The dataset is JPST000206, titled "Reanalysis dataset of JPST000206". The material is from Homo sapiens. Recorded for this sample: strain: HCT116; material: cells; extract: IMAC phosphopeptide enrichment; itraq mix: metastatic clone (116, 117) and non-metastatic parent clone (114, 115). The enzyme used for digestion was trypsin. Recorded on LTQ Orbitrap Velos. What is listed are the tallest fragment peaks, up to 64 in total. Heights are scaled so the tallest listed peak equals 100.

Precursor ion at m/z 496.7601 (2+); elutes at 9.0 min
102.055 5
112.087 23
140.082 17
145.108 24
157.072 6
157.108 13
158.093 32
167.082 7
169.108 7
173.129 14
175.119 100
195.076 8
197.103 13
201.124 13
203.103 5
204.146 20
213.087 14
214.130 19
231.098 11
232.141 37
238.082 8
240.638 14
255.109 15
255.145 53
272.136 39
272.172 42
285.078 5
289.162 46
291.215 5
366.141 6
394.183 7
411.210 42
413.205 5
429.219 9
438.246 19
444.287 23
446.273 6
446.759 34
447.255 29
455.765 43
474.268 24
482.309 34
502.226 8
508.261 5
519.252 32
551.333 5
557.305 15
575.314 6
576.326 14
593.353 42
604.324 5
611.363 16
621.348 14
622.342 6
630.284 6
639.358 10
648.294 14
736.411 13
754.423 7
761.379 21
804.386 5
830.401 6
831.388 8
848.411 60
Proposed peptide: [iTRAQ4plex]-SLETENR
Match probability: 0.99
Chemical formula: C37[13C]3H69N12[15N]O16
Theoretical neutral mass: 991.5056 Da
Bond coverage: 6 of 6
Source protein: Keratin, type I cytoskeletal 18 (KRT18, P05783)
Taxon: Homo sapiens
Neutral mass: 991.506 Da
Fragment assignments:
102.055 5 imm E
112.087 23 imm R-NH3
140.082 17 none
145.108 24 whole tag
157.072 6 none
157.108 13 y1-H2O
158.093 32 y1-NH3
167.082 7 none
169.108 7 none
173.129 14 none
175.119 100 y1
195.076 8 none
197.103 13 none
201.124 13 none
203.103 5 none
204.146 20 a1
213.087 14 none
214.130 19 none
231.098 11 none
232.141 37 b1
238.082 8 none
240.638 14 none
255.109 15 none
255.145 53 none
272.136 39 y2-NH3
272.172 42 none
285.078 5 none
289.162 46 y2
291.215 5 none
366.141 6 none
394.183 7 none
411.210 42 none
413.205 5 none
429.219 9 none
438.246 19 none
444.287 23 none
446.273 6 a3
446.759 34 none
447.255 29 none
455.765 43 none
474.268 24 b3
482.309 34 none
502.226 8 y4-NH3
508.261 5 none
519.252 32 y4
551.333 5 none
557.305 15 b4-H2O
575.314 6 b4
576.326 14 none
593.353 42 none
604.324 5 none
611.363 16 none
621.348 14 none
622.342 6 none
630.284 6 y5-H2O
639.358 10 none
648.294 14 y5
736.411 13 none
754.423 7 none
761.379 21 y6
804.386 5 none
830.401 6 none
831.388 8 none
848.411 60 none